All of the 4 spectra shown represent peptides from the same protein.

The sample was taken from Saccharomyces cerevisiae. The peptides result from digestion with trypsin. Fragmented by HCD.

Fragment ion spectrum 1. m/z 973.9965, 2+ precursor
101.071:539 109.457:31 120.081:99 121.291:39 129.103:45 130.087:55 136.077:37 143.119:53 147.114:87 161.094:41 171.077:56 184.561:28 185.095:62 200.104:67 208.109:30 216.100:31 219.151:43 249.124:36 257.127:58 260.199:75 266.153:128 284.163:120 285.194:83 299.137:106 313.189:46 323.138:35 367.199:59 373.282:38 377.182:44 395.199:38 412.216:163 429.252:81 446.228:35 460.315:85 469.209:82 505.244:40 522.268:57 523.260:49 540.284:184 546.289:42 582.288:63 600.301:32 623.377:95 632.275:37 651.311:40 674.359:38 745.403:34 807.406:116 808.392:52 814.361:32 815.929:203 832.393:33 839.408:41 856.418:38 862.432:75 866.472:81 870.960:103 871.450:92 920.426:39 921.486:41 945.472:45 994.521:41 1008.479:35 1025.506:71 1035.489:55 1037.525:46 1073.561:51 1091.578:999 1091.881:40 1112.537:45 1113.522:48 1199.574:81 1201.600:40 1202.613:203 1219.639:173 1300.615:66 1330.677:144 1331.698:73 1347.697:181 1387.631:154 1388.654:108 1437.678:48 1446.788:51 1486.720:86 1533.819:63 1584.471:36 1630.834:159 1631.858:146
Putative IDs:
  TSQPSVQQPQNEYSLLK - confident
Assignments: imm. Q at 101.071, y1-H2O at 129.103, y1-NH3 at 130.087, imm. Y at 136.077, y1 at 147.114, a2 at 161.094, b2-H2O at 171.077, int(PS) at 185.095, int(SQ) at 216.100, int(QQ) at 257.127, y2 at 260.199, int(PSV-H2O) at 266.153, int(PSV) at 284.163, b3-H2O at 299.137, y3 at 373.282, y4 at 460.315, int(PQNE) at 469.209, int(PSVQQ) at 540.284, y9++ at 546.289, b6-H2O at 582.288, b6 at 600.301, y5 at 623.377, int(PQNEY) at 632.275, y11++ at 674.359, y14-NH3++ at 807.406, y14++ at 815.929, b8 at 856.418, y7 at 866.472, y15-H2O++ at 870.960, y15-NH3++ at 871.450, y8 at 994.521, y9-H2O at 1073.561, y9 at 1091.578, y10-NH3 at 1202.613, y10 at 1219.639, y11-NH3 at 1330.677, y11 at 1347.697, y12 at 1446.788, y13 at 1533.819, y14 at 1630.834

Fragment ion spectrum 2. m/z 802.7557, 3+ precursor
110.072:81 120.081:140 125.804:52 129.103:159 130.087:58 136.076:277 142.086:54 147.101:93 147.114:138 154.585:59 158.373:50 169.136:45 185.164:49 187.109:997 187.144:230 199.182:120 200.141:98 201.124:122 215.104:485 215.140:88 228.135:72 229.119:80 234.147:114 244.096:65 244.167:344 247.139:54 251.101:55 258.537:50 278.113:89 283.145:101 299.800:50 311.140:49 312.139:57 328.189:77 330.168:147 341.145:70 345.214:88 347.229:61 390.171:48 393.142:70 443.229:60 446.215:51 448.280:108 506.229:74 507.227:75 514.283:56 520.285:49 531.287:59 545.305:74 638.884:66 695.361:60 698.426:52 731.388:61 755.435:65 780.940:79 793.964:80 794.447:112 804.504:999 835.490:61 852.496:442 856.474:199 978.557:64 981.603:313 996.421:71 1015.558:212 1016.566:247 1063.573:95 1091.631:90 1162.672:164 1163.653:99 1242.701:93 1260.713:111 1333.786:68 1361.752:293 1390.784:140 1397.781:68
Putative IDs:
  DVLDYNLLAM[Oxidation]NIYPGHITLSK - confident
Assignments: imm. H at 110.072, y1-H2O at 129.103, y1-NH3 at 130.087, imm. Y at 136.076, y1 at 147.114, a2 at 187.109, b2 at 215.104, y2 at 234.147, b3 at 328.189, y3 at 347.229, int(DYN) at 393.142, y4 at 448.280, int(LDYN) at 506.229, y12++ at 695.361, y6 at 698.426, y19+++ at 731.388, y7 at 755.435, y8 at 852.496, y9 at 1015.558, y9 isotope at 1016.566, y11 at 1242.701

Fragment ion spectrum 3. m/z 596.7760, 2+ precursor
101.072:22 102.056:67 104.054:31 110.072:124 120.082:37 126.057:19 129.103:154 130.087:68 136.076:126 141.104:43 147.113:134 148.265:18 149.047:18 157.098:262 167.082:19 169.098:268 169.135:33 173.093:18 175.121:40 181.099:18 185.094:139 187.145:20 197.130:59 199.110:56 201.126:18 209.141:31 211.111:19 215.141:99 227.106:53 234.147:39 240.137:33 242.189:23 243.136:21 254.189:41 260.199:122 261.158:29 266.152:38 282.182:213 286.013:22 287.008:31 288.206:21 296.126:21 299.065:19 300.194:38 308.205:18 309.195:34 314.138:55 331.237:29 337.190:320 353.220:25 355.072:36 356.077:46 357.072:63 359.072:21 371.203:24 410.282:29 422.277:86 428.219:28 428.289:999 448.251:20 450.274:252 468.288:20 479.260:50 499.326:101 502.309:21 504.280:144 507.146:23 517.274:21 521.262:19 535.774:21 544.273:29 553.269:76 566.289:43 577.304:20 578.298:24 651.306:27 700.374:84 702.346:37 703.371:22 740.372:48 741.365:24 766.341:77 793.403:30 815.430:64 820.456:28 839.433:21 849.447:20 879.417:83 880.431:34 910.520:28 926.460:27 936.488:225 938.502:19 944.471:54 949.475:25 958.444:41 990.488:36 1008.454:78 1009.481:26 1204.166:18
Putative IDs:
  SPELDM[Oxidation]DELK - confident
Assignments: imm. E at 102.056, imm. M at 104.054, y1-H2O at 129.103, y1-NH3 at 130.087, y1 at 147.113, a2 at 157.098, b2-H2O at 167.082, b2 at 185.094, y2-H2O at 242.189, y2 at 260.199, b3-H2O at 296.126, b3 at 314.138, y9-CH4SO++ at 521.262, y9++ at 553.269, y5 at 651.306, y6 at 766.341, y7 at 879.417, y8 at 1008.454

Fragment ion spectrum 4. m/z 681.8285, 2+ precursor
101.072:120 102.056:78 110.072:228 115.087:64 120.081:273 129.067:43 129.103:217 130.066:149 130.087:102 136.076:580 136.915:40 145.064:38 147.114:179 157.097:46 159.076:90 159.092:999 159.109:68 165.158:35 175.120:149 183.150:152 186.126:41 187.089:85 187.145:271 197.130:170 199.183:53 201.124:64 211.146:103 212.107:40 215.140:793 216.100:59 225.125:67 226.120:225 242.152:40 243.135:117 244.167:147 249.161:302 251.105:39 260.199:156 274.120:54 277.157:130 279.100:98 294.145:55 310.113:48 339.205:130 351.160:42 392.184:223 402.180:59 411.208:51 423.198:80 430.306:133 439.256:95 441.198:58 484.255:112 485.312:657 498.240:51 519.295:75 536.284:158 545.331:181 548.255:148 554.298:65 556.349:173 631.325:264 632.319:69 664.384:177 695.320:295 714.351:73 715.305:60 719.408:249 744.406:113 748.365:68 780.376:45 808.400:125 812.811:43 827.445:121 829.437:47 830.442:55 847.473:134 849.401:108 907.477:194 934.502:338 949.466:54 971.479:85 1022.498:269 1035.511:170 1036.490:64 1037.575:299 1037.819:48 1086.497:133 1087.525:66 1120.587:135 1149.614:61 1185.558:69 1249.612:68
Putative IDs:
  IYDYIFPM[Oxidation]ER - confident
Assignments: imm. E at 102.056, imm. F at 120.081, imm. Y at 136.076, y1 at 175.120, a2 at 249.161, b2 at 277.157, b3 at 392.184, y4-CH4SO at 484.255, y4 at 548.255, y5-CH4SO at 631.325, y5 at 695.320, y6-CH4SO at 744.406, y6 at 808.400, y7-CH4SO at 907.477, y7 at 971.479, y8-CH4SO at 1022.498, y8 at 1086.497, y9-CH4SO at 1185.558

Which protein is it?
Ribonuclease P protein component, mitochondrial (RPM2, Q02773).

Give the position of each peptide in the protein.
TSQPSVQQPQNEYSLLK (150-166), DVLDYNLLAMNIYPGHITLSK (322-342), IYDYIFPMER (498-507), SPELDMDELK (1106-1115).

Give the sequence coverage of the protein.
The sequence coverage is 58 of 1202 residues, equal to 5%.